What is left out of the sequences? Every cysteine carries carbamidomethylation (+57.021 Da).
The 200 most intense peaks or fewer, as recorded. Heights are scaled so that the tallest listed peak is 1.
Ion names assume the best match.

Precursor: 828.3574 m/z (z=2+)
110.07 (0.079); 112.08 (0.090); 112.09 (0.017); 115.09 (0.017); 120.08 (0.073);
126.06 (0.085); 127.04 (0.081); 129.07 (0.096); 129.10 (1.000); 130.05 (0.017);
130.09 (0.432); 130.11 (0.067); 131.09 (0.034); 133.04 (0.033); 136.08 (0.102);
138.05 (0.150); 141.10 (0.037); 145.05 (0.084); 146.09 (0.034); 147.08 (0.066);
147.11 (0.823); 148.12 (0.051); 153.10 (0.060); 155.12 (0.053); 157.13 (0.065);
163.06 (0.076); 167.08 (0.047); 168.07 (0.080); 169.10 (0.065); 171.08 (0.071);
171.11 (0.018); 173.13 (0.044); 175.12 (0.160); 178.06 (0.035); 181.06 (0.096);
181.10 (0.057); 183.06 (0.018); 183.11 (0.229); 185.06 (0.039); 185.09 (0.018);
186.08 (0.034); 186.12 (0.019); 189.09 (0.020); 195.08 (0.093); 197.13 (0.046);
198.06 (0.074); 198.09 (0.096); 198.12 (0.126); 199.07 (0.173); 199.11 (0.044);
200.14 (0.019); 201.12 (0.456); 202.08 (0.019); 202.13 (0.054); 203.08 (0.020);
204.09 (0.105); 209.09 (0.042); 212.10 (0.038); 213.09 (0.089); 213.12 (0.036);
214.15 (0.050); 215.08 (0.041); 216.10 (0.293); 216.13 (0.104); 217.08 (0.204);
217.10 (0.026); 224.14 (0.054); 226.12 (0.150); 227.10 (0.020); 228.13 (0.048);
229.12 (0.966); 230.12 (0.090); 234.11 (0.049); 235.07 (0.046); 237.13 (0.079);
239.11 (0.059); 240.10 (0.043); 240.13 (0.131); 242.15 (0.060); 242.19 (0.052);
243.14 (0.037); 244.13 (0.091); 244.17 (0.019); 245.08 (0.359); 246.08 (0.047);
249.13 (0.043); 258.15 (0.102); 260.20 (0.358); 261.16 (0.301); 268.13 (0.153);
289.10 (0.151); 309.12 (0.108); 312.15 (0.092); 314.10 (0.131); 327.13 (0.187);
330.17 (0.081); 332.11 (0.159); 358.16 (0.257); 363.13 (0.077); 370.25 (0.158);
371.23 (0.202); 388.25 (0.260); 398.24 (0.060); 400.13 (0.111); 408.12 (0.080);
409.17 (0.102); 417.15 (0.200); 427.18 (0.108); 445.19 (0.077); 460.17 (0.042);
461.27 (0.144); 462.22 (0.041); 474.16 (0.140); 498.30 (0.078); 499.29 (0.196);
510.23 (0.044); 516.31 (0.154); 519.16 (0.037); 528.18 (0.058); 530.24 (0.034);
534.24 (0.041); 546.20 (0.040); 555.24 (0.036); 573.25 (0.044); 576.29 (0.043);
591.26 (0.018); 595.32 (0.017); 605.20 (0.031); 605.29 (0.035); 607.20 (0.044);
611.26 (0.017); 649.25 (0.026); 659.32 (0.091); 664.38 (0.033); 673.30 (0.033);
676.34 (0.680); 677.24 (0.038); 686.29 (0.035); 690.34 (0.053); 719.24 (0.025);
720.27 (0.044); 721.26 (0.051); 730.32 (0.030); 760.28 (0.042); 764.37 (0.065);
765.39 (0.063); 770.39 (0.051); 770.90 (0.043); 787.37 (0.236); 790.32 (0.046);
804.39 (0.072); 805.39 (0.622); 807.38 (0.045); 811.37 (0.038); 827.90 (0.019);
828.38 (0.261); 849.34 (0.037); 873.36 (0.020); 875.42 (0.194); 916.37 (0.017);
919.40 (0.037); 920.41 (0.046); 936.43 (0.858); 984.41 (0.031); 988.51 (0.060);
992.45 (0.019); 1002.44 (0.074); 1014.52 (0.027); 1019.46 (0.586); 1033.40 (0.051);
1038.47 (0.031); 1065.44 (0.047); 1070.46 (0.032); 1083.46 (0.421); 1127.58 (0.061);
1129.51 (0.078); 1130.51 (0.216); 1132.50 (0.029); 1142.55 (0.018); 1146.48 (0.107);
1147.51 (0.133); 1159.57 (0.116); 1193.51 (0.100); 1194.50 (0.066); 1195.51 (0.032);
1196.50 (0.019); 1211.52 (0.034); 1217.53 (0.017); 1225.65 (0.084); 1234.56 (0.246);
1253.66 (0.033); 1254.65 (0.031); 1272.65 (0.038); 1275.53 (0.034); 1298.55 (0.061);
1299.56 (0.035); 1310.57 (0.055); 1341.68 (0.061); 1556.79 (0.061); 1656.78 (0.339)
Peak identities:
y1-18 129.10
y1-17 130.09
y1-18 13C 130.11
y1-17 13C 131.09
imm C(cam) 133.04
y1 147.11
y1 13C 148.12
int(ES-28) 189.09
int(SQ-18) 198.09
int(ES-18) 199.07
a2 201.12
a2 13C 202.13
int(QL-28) 214.15
int(SQ) 216.10
int(ES) 217.08
int(SQ) 13C 217.10
b2 229.12
b2 13C 230.12
int(QL) 242.15
y2-18 242.19
int(DE) 245.08
int(DE) 13C 246.08
y2 260.20
int(CQ) 289.10
int(DES-18) 314.10
a3 330.17
int(DES) 332.11
b3 358.16
int(SQM(ox)) 363.13
y3-18 370.25
y3-17 371.23
y3 388.25
int(M(ox)ME) 408.12
int(CQQ) 417.15
b4-18 427.18
b4 445.19
int(DESQ) 460.17
y4-18 498.30
y4-17 499.29
y4 516.31
int(CQQL) 530.24
int(ECQQ) 546.20
b5-18 555.24
b5 573.25
y5-17 659.32
y5 676.34
y6-18 787.37
y6 805.39
b8-64 916.37
y7-17 919.40
y7 936.43
y8-64 1019.46
y8-18 1065.44
y8 1083.46
y9-64 1147.51
y9-18 1193.51
y9-17 1194.50
y9 1211.52
y10-64 1234.56
y10 1298.55
y10 13C 1299.56
Peptide: LDESQM(ox)MECQQLK
P(correct): 0.98
Alternatives: none found
Mods: oxidation on M6
Chemical formula: C65H110N18O26S3
Theoretical neutral mass: 1654.7001 Da
Precursor mass error: +0.1 ppm
Bond coverage: 11 of 12
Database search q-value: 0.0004
Order not shown by the fragments: L1-D2

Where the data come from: Species listed for the study: Spodoptera frugiperda and Trichoplusia ni. The protease here was trypsin. These are deconvoluted peaks, so an ion of higher charge, the precursor included, can appear at its 1+ m/z.